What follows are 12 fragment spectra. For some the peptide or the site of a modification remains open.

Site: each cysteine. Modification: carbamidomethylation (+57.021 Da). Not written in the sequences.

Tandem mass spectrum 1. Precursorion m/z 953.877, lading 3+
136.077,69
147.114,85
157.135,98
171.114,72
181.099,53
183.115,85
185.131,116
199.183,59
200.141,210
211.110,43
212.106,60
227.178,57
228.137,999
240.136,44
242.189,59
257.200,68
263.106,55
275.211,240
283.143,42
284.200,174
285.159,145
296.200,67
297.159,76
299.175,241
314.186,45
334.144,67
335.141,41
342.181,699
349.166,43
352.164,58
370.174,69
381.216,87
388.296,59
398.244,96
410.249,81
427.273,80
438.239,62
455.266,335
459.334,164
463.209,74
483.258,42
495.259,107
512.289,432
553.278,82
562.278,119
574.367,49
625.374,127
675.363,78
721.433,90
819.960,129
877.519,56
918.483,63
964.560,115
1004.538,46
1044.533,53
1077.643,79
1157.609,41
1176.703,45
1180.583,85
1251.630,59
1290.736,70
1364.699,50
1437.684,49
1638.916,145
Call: no confident match
Precursor neutral mass: 2858.609 Da

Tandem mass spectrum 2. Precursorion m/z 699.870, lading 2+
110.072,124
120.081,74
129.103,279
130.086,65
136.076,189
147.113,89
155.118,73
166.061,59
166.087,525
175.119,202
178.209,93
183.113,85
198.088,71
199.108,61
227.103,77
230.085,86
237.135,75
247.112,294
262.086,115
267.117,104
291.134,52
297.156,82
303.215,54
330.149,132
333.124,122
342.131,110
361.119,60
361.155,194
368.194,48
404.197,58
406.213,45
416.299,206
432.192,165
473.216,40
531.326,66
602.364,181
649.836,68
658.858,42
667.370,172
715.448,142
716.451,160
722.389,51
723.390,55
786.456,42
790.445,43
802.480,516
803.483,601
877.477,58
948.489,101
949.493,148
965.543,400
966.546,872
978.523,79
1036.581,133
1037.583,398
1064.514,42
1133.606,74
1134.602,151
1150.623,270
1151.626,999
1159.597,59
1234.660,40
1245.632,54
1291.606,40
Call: VM(+15.99)NAYSLADIKR as its M+2 isotope (99%)
Precursor neutral mass: 1397.725 Da (M+2 peak)
Annotation:
136.076	imm. Y
175.119	y1
183.113	b2-CH4SO
247.112	b2
297.156	b3-CH4SO
303.215	y2
333.124	internal M(+15.99)NA
361.155	b3
368.194	b4-CH4SO
404.197	a4
416.299	y3
432.192	b4
531.326	y4
602.364	y5
715.448	y6
716.451	y6 M+1
802.480	y7
803.483	y7 M+1
965.543	y8
966.546	y8 M+1
1036.581	y9
1037.583	y9 M+1
1133.606	y10-NH3
1134.602	y10-NH3 M+1
1150.623	y10
1151.626	y10 M+1

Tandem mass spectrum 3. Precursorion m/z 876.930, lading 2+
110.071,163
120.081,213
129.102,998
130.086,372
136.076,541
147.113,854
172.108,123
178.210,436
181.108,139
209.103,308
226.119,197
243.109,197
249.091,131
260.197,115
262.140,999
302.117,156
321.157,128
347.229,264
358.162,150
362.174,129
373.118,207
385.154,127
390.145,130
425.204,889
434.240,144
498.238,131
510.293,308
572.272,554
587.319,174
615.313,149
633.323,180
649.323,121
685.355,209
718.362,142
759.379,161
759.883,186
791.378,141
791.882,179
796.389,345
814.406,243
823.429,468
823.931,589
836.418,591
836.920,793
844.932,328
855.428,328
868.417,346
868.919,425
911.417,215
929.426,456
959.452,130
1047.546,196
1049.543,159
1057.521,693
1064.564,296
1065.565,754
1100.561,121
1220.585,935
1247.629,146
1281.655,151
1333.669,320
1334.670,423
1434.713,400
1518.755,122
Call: none found
Precursor neutral mass: 1751.845 Da

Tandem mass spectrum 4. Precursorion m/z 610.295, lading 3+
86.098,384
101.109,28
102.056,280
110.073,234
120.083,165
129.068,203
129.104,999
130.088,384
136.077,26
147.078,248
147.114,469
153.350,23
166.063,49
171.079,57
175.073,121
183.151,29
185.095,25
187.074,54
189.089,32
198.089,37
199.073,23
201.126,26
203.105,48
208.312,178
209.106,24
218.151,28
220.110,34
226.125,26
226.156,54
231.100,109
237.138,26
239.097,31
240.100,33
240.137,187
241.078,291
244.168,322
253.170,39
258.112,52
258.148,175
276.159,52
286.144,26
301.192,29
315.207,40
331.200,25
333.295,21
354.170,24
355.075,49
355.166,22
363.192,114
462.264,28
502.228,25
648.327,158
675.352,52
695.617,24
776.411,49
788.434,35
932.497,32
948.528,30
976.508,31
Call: unknown
Precursor neutral mass: 1827.863 Da

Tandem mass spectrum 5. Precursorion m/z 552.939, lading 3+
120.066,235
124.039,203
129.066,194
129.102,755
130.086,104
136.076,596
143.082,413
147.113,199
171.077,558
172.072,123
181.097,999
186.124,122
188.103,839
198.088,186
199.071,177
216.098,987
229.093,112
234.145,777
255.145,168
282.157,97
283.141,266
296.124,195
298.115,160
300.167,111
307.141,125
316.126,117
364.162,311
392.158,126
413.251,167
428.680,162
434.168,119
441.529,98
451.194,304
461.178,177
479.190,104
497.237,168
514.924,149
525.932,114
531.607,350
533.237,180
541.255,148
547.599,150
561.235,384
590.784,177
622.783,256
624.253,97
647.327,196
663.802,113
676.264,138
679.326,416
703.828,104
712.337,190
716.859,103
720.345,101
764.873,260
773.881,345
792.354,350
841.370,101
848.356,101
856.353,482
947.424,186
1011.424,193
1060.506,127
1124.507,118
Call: no reliable match
Precursor neutral mass: 1655.795 Da

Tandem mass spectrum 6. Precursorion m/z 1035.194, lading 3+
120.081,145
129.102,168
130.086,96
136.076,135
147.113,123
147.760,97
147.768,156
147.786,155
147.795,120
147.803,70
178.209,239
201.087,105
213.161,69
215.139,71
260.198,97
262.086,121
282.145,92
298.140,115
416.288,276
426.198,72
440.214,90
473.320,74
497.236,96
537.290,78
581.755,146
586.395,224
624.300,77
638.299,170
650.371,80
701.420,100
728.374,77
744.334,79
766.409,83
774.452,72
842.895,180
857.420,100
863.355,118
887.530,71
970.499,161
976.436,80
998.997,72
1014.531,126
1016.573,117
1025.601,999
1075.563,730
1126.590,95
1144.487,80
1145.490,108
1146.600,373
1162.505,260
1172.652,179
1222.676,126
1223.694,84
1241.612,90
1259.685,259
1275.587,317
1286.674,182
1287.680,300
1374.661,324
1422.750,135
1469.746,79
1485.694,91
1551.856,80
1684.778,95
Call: no peptide assigned
Precursor neutral mass: 3102.560 Da

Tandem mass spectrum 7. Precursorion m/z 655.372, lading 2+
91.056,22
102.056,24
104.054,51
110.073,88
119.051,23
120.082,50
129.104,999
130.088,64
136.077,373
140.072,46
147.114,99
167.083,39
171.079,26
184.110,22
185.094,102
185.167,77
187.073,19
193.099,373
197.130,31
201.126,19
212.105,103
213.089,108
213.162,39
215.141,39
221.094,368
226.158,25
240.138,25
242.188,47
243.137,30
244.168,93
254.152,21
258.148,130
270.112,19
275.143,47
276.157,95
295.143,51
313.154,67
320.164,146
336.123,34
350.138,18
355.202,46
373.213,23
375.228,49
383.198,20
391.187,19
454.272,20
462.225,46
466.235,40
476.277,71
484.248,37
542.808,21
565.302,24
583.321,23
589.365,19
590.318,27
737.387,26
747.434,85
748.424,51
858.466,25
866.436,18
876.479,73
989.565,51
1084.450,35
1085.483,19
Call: none found
Precursor neutral mass: 1308.729 Da

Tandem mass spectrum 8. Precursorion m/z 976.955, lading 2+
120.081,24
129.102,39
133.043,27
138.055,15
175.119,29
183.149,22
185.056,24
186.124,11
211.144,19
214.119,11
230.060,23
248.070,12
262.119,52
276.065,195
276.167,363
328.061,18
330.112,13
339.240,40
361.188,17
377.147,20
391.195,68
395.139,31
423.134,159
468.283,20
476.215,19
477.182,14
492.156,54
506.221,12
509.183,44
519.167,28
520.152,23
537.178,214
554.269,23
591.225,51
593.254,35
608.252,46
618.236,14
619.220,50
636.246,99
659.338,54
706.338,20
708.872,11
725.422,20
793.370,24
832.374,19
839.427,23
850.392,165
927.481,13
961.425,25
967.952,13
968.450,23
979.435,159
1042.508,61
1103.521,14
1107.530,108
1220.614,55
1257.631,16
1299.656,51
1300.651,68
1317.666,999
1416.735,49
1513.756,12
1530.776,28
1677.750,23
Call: CDFNVPLKEGSISDDTR (99%)
Precursor neutral mass: 1951.895 Da
Annotation:
120.081	imm. F
133.043	a1
175.119	y1
183.149	internal PL-CO
186.124	internal NV-CO
211.144	internal PL
214.119	internal NV
248.070	a2
262.119	internal FN
276.065	b2
276.167	y2
339.240	internal PLK
361.188	internal FNV
377.147	internal DFN
391.195	y3
395.139	a3
423.134	b3
468.283	internal PLKE
476.215	internal DFNV
506.221	y4
509.183	a4
519.167	b4-H2O
520.152	b4-NH3
537.178	b4
554.269	y10^2+
593.254	y5
608.252	a5
618.236	b5-H2O
619.220	b5-NH3
636.246	b5
659.338	y12^2+
706.338	y6
708.872	y13^2+
793.370	y7
832.374	y8-H2O
839.427	y15^2+
850.392	y8
961.425	y9-H2O
967.952	precursor-H2O^2+
968.450	precursor-NH3^2+
979.435	y9
1103.521	b9
1107.530	y10
1220.614	y11
1299.656	y12-H2O
1300.651	y12-NH3
1317.666	y12
1416.735	y13
1513.756	y14-NH3
1530.776	y14
1677.750	b15

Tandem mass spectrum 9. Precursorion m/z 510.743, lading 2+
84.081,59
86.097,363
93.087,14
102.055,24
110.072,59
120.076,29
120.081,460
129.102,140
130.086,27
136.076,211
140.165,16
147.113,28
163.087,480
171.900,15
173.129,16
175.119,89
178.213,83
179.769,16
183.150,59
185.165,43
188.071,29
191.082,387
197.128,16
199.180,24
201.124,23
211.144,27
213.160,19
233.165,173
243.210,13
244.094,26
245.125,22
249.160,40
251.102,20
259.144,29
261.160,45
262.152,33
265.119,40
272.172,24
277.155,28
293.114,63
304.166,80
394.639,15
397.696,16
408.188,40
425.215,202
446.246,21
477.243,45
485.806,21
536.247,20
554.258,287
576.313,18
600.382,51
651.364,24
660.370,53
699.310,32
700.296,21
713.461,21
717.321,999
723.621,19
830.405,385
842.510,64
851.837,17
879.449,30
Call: (+42.01)-FLYEYSR as its M+1 isotope (90%)
Precursor neutral mass: 1019.471 Da (M+1 peak)
Annotation:
86.097	imm. L/I
102.055	imm. E
120.081	imm. F
136.076	imm. Y
175.119	y1
245.125	y2-NH3
249.160	internal LY-CO
251.102	internal YS
262.152	y2
265.119	internal YE-CO
277.155	internal LY
293.114	internal YE
408.188	y3-NH3
425.215	y3
536.247	y4-H2O
554.258	y4
699.310	y5-H2O
700.296	y5-NH3
717.321	y5
830.405	y6

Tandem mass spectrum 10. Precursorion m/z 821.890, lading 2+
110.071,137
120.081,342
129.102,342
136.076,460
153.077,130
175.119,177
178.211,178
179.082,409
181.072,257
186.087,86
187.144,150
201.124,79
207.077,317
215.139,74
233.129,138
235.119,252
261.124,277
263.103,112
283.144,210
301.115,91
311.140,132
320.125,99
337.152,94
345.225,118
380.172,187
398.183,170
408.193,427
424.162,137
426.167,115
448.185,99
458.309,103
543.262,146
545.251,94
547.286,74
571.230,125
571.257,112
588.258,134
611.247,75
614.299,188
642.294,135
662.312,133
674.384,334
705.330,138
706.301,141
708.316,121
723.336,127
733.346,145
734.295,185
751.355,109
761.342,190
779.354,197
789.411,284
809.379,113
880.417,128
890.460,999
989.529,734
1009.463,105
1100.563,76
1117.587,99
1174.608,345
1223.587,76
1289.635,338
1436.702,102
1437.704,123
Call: (+42.01)-YFDGQVTDSELGIR as its M+1 isotope (99%)
Precursor neutral mass: 1641.765 Da (M+1 peak)
Annotation:
120.081	imm. F
136.076	imm. Y
175.119	y1
301.115	internal DGQ
320.125	internal FDG
345.225	y3
448.185	internal FDGQ
458.309	y4
674.384	y6
789.411	y7
890.460	y8
989.529	y9
1100.563	y10-NH3
1117.587	y10
1174.608	y11
1289.635	y12
1436.702	y13
1437.704	y13 M+1

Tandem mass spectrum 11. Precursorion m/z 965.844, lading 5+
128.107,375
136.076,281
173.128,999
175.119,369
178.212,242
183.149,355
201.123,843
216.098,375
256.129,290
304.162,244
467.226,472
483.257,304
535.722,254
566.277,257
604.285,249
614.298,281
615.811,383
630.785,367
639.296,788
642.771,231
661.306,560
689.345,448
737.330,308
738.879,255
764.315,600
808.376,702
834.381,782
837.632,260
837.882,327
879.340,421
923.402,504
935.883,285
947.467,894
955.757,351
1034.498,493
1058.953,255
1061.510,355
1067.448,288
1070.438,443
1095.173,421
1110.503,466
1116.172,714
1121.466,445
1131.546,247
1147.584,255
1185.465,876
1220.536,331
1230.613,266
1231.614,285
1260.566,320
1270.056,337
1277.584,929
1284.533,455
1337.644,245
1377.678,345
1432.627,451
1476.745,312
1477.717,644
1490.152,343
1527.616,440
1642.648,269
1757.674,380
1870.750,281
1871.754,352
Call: unidentified
Precursor neutral mass: 4824.184 Da

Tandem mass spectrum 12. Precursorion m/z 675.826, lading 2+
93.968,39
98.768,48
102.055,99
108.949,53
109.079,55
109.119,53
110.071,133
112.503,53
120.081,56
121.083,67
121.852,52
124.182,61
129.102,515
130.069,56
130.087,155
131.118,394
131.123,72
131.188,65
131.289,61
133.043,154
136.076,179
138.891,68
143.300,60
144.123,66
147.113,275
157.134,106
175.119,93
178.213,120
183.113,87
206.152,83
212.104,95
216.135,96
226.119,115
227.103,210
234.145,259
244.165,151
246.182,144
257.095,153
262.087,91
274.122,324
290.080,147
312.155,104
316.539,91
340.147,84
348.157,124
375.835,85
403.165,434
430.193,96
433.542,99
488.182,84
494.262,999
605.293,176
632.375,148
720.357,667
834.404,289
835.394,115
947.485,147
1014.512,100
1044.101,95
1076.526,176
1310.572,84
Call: LCELNPEPYSK as its M+1 isotope (99%)
Precursor neutral mass: 1349.637 Da (M+1 peak)
Annotation:
102.055	imm. E
129.102	y1-H2O
130.087	y1-NH3
133.043	imm. C(cam)
136.076	imm. Y
147.113	y1
212.104	internal NP
216.135	y2-H2O
227.103	internal PE
234.145	y2
262.087	internal CE-CO
274.122	b2
290.080	internal CE
312.155	y5^2+
348.157	internal PYS
403.165	b3
494.262	y4
605.293	y5-H2O
720.357	y6
834.404	y7
835.394	y7 M+1
947.485	y8
1076.526	y9

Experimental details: Source species: Borreliella burgdorferi. Proteome resource for common Borrelia burgdorferi isolates, built from total proteome, secretome and membrane proteome datasets of laboratory and infective isolates grown under different conditions. These runs cover B31 in stationary phase, surface-biotinylated membrane proteome of B31-5A4, and a high pH fractionated total proteome of B31-5A4. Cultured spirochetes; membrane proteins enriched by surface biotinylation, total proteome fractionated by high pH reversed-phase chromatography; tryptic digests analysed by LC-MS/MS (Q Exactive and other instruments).